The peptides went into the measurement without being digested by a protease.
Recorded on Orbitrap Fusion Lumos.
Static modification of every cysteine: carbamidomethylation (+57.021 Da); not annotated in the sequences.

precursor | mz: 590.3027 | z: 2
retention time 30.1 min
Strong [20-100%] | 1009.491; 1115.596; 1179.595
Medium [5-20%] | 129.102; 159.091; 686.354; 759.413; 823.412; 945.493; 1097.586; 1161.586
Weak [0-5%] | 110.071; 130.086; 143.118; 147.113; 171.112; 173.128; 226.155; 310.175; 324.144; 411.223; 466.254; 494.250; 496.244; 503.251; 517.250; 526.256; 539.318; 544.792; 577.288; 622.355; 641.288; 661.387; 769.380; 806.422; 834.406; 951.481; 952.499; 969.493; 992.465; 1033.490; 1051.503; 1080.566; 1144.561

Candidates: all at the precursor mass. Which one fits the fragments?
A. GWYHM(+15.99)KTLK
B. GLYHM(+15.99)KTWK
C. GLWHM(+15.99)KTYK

GLWHM(+15.99)KTYK, listed as C. Matches among the b and y ions: 3 for A, 5 for B and 13 for C.

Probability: 0.99
Peak identities:
ion	m/z
Imm-H	110.071
y1-H2O	129.102
y1-NH3	130.086
a2	143.118
y1	147.113
Imm-W	159.091
b2	171.112
y2	310.175
y3	411.223
a4	466.254
b4	494.250
y7-H2O^2	496.244
b8^2	517.250
y4	539.318
b5-CH4SO	577.288
y5-CH4SO	622.355
b5	641.288
y5	686.354
y6-CH4SO	759.413
b6	769.380
y6	823.412
y7-CH4SO	945.493
b8-CH4SO	969.493
y7-NH3	992.465
y7	1009.491
b8	1033.490
precursor	1179.595